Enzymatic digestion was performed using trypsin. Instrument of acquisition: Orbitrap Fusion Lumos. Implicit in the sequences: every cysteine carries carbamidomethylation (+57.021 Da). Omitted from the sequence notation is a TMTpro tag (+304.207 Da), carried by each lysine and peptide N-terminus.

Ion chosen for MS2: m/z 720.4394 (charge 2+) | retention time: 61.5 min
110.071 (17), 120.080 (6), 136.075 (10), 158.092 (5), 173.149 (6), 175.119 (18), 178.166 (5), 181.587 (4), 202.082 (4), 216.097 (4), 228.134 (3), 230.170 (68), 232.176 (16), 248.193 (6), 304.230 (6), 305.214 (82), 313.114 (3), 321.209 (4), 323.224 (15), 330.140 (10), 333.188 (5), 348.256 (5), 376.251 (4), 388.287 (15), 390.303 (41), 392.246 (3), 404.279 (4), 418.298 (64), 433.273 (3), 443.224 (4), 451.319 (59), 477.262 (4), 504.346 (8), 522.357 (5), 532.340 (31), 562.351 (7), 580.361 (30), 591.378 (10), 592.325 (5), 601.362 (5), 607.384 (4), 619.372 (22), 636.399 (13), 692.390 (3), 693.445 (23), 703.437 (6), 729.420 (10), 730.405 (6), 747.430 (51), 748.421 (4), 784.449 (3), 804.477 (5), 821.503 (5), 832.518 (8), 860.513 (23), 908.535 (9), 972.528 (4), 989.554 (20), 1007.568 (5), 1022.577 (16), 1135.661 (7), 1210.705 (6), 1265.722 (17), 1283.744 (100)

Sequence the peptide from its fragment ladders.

The 2+ precursor ion, m/z 720.4394, has neutral mass 1438.864 Da.

y series, read from the C-terminus, starting from water plus a proton (19.018):
y1 451.319: +432.301 = K(+304.21)
y2 580.361: +129.042 = E
y3 693.445: +113.084 = L/I
y4 821.503: +128.058 = Q
y5 908.535: +87.032 = S
y6 1022.577: +114.042 = N
Last y ion to MH+: 417.29 = L/I with the terminal +304.21

From the N-terminus, the b series, with one proton (1.007) as its origin:
b1 418.298: +417.291 = L/I with the terminal +304.21
b2 532.340: +114.042 = N
b3 619.372: +87.032 = S
b4 747.430: +128.058 = Q
b5 860.513: +113.083 = L/I
b6 989.554: +129.041 = E
The last b ion falls 432.31 short of MH+ minus water, which corresponds to K(+304.21)

Matched to LNSQIEK, 1438.864 Da calc. The steps do not tell L from I, so the letters chosen there are not shown by the ladders.

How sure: secure
Assigned peaks:
202.082	int. NS
216.097	int. SQ
305.214	whole tag
330.140	int. NSQ
390.303	a1
418.298	b1
443.224	int. NSQI
451.319	y1
504.346	a2
532.340	b2
562.351	y2-H2O
580.361	y2
591.378	a3
601.362	b3-H2O
619.372	b3
693.445	y3
729.420	b4-H2O
730.405	b4-NH3
747.430	b4
804.477	y4-NH3
821.503	y4
832.518	a5
860.513	b5
908.535	y5
972.528	b6-NH3
989.554	b6
1022.577	y6